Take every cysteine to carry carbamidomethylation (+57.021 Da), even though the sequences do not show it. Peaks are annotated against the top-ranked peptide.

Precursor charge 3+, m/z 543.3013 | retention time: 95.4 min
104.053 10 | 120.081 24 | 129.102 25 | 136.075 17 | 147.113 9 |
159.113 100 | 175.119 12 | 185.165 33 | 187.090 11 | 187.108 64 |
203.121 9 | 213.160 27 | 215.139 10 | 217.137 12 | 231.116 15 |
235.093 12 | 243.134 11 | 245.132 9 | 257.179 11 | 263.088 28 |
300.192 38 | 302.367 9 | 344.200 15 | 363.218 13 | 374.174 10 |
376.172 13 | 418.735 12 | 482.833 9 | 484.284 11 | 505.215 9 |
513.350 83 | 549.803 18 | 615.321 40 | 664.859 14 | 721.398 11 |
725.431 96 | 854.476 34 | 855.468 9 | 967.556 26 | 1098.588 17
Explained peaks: imm M 104.053, a2 159.113, y1 175.119, int VL-CO 185.165, b2 187.108, int VM-CO 203.121, int VL 213.160, int LE-CO 215.139, int ML-CO 217.137, int VM 231.116, int MM-CO 235.093, int LE 243.134, int ML 245.132, y4²⁺ 257.179, int MM 263.088, b3 300.192, int LVM 344.200, y6²⁺ 363.218, int MLE 374.174, int MML 376.172, y7-H2O²⁺ 418.735, y8²⁺ 484.284, int MMLE 505.215, y4 513.350, y9²⁺ 549.803, y10²⁺ 615.321, y11²⁺ 664.859, y12²⁺ 721.398, y6 725.431, y7 854.476, y8 967.556, y9 1098.588
Candidate: SVLVMMLEPDPKLR
Chance of being right: 99%
PTMs: none
Mass error: -1.0 ppm
Intensity explained: 88%
Bonds covered: 9 of 13
Precursor neutral mass: 1626.882 Da
Order not fixed by the main ion series: S1-V2, P9-D10, P11-L13

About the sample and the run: The sample was obtained from Homo sapiens. Digestion: trypsin. The experiment used HCD for fragmentation.